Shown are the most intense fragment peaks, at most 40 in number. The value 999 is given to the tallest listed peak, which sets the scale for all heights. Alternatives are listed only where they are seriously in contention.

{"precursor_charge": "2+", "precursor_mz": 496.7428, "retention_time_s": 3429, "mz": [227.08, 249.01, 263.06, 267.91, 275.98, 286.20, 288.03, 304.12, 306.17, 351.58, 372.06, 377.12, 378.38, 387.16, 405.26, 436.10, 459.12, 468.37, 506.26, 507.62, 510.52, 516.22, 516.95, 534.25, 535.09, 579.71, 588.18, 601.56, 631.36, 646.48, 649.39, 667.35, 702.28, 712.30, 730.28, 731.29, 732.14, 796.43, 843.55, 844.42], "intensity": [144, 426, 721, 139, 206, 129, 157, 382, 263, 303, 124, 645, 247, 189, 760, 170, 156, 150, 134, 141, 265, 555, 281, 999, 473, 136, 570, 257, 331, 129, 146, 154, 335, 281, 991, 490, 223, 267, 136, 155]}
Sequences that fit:
- TM[Oxidation]GVEPVIM | 0.99
Modifications: oxidation on M2 | Molecular formula: C42H73N9O14S2 | Calculated mass: 991.4718 Da | Mass error: -0.8 ppm | Share of listed intensity explained: 59% | Bonds covered: 7 of 8 | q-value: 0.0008 | Cleavage: one end was not made by the enzyme
Peak annotations:
249.01 → b2
263.06 → y2
288.03 → b3-H2O
306.17 → b3
387.16 → b4-H2O
405.26 → b4
459.12 → y4
516.22 → b5-H2O
534.25 → b5
535.09 → b5 M+1
588.18 → y5
631.36 → b6
712.30 → b7-H2O
730.28 → b7
731.29 → b7 M+1
843.55 → b8

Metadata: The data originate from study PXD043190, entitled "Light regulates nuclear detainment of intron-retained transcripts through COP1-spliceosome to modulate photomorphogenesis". Source organism: Arabidopsis thaliana. Conditions of this sample: genotype: DCS6 overexpression (YFP tag); treatment: immunoprecipitation bait DCS6 (YFP tag). The protein sample was treated with trypsin for digestion. Instrument: Orbitrap Fusion (fragmentation by HCD). Fragment tolerance: 0.5 m/z.